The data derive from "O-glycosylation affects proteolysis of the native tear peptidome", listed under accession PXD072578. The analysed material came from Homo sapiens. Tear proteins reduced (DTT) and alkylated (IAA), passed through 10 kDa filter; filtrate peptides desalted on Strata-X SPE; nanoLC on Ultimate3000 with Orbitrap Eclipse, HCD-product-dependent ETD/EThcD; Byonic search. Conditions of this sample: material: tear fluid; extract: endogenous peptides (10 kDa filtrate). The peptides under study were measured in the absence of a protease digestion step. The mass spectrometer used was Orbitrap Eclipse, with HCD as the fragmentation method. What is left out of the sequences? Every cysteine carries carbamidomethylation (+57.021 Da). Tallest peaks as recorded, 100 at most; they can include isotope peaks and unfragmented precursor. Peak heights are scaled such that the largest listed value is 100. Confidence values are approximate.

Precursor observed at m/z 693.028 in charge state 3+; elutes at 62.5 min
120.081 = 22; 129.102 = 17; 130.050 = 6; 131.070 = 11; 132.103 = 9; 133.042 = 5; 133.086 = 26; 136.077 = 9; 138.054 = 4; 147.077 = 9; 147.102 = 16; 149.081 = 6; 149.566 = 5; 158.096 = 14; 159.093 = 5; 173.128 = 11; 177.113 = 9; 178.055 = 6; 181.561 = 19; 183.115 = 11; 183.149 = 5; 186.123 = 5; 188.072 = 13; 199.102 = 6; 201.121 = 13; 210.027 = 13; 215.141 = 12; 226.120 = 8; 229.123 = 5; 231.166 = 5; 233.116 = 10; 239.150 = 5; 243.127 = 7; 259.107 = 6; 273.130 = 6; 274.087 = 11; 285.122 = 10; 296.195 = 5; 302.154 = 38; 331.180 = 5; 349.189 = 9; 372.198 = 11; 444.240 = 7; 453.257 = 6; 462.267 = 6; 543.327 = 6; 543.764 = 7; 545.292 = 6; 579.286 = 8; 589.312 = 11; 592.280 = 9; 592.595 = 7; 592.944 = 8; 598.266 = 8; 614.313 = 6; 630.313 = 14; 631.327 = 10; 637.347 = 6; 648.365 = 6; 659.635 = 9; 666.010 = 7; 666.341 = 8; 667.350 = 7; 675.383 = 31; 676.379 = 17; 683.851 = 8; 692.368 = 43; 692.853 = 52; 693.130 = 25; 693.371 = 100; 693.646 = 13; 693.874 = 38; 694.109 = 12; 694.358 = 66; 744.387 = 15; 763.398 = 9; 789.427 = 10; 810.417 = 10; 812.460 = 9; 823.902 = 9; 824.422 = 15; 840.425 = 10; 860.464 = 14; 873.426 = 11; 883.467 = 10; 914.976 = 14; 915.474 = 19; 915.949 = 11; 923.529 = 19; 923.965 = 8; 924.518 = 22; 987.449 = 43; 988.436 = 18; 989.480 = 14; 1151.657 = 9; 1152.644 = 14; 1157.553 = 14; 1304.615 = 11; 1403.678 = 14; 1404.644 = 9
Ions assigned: 132.103: y(1) | 231.166: y(2) | 824.422: y(16)^2 | 630.313: b(5) | 987.449: b(9) | 543.764: b(10)^2 | 1157.553: b(11) | 579.286: b(11)^2 | 1304.615: b(12) | 1403.678: b(13) | 823.902: b(15)^2 | 873.426: b(16)^2 | 923.965: b(17)^2 | 914.976: b(17)-18^2 | 120.081: F immonium | 133.042: C(cam) immonium | 915.474: b(17)-18^2 M+1
Hits:
1) RCLAENAGDVAFVKDVTVL: 99%
Mods: only the fixed ones
Elemental formula: C90H149N25O29S
Cleavages seen: 11 of 18
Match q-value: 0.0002
Source protein: Lactotransferrin (LTF, P02788)
Residues: 552-570
Taxon: Homo sapiens
Residues the ladder does not order: R1-L3, A4-E5, N6-D9, K14-D15